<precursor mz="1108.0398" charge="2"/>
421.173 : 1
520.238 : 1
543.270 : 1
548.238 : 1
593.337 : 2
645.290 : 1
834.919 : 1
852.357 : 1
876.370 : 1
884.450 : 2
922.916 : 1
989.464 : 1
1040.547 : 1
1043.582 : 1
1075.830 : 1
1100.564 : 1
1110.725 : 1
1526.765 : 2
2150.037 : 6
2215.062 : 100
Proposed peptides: {"M[+15.9949]ATEVAADALGEEW[+3.9949]KGYVVR": "40%", "something unlisted": "60%"}
Measured neutral mass: 2214.065 Da
Assignments: 520.238 a5, 548.238 b5, 593.337 y5, 876.370 b9, 989.464 b10, 1040.547 y8, 2215.062 precursor

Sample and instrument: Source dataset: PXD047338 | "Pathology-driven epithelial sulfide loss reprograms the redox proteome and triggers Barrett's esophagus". The material is from Homo sapiens. Sample details: material: esophageal biopsy. Digestion protease: trypsin. The measurements were made on timsTOF Pro 2.